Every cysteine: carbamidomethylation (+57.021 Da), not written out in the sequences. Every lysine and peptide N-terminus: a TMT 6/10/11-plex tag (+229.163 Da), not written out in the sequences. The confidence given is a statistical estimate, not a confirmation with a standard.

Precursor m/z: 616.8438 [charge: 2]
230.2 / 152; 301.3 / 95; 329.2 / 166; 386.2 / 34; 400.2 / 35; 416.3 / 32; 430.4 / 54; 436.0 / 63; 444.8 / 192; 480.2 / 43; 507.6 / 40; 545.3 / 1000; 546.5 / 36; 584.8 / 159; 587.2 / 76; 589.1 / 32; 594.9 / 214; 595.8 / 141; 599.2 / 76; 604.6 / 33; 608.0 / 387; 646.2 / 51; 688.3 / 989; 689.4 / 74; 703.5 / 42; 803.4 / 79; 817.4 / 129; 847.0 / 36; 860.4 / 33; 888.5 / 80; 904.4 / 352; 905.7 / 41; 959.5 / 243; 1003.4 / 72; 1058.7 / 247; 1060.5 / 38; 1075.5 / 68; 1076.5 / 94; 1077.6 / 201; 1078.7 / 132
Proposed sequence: VTDTGNAAVR
Conf.: 99%
Modified residues: only the fixed ones
Elemental formula: C48[13C]4H90N15[15N]O18
Calculated mass: 1231.6724 Da
Precursor error: +0.6 ppm
Matched intensity: 68%
Bond coverage: 9 of 9
Neutral mass: 1231.673 Da
Specificity: one end was not made by the enzyme
Stretches of unproven order: none
Fragment annotation:
230.2 / 152 <?>; 301.3 / 95 <a1>; 329.2 / 166 <b1>; 386.2 / 34 <?>; 400.2 / 35 <?>; 416.3 / 32 <y4>; 430.4 / 54 <b2>; 436.0 / 63 <?>; 444.8 / 192 <?>; 480.2 / 43 <?>; 507.6 / 40 <?>; 545.3 / 1000 <b3>; 546.5 / 36 <?>; 584.8 / 159 <?>; 587.2 / 76 <y6>; 589.1 / 32 <?>; 594.9 / 214 <?>; 595.8 / 141 <?>; 599.2 / 76 <?>; 604.6 / 33 <?>; 608.0 / 387 <prec-H2O^2>; 646.2 / 51 <b4>; 688.3 / 989 <y7>; 689.4 / 74 <y7 isotope>; 703.5 / 42 <b5>; 803.4 / 79 <y8>; 817.4 / 129 <b6>; 847.0 / 36 <?>; 860.4 / 33 <a7>; 888.5 / 80 <b7>; 904.4 / 352 <y9>; 905.7 / 41 <?>; 959.5 / 243 <b8>; 1003.4 / 72 <?>; 1058.7 / 247 <b9>; 1060.5 / 38 <?>; 1075.5 / 68 <?>; 1076.5 / 94 <?>; 1077.6 / 201 <?>; 1078.7 / 132 <?>

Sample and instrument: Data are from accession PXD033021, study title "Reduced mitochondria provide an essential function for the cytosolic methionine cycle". The sample analysed here came from Paratrimastix pyriformis. The sample: material: cells; tmt channels: differential centrifugation subcellular fractions (LOPIT). The enzyme used for digestion was trypsin. Which instrument and fragmentation? Orbitrap Fusion and CID. Fragment masses are of low resolution, good to about 0.5 m/z.